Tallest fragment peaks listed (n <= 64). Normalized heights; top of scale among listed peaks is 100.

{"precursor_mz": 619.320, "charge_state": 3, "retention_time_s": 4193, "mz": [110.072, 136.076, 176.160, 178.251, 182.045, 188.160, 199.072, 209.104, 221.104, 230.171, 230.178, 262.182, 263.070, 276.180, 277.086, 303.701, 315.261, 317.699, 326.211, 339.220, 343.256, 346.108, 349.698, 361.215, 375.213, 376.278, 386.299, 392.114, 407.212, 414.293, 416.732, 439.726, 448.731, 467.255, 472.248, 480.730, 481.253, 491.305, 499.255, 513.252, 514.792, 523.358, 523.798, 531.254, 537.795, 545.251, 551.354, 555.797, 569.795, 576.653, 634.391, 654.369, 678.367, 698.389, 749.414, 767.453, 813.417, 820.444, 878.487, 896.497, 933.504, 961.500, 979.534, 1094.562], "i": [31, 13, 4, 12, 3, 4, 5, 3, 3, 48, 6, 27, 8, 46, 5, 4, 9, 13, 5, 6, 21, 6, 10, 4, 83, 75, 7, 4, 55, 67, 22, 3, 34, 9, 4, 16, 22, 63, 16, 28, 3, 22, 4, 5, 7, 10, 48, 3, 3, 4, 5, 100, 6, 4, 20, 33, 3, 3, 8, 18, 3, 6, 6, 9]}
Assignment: (tmt)-LAHM(ox)DM(ox)ELYDK(tmt) (firm, 99%)
Formula: C75[13C]8H132N16[15N]2O25S2 | Calculated monoisotopic mass: 1854.9262 Da | Explained intensity: 68% | Bond coverage: 10 of 10 | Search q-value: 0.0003 | Neutral mass: 1854.938 Da | Residues the ladder does not order: none
Identified fragments: y1 (376.278), y2 (491.305), y3 (654.369), y4 (767.453), y5 (896.497), b1 (343.256), b2 (414.293), b3 (551.354), b3(2+) (276.180), b4 (698.389), b4(2+) (349.698), b5 (813.417), b5(2+) (407.212), b6(2+) (480.730), b7(2+) (545.251), y5-18 (878.487), y6-64 (979.534), y7-64 (1094.562), b4-64 (634.391), b5-64 (749.414), a1 (315.261), a2 (386.299), a3 (523.358), internal-AH (209.104), internal-M(ox)D (263.070), internal-M(ox)E (277.086), internal-DM(ox)E (392.114), imm H (110.072), imm Y (136.076), whole tag (230.171)

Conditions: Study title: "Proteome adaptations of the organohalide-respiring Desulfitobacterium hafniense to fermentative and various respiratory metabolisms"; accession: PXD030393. The sample under study is from Desulfitobacterium hafniense DCB-2. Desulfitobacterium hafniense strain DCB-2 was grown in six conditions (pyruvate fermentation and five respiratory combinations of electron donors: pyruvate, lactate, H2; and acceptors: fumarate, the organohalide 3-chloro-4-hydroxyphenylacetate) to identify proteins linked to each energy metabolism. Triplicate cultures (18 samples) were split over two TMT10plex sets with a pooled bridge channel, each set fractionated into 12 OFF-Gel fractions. The sample: strain: DCB-2; material: cells; extract: OFF-Gel peptide fraction; fraction: 03. The protein sample was treated with trypsin for digestion. The spectra come from Orbitrap Fusion Lumos, and fragmentation was by HCD.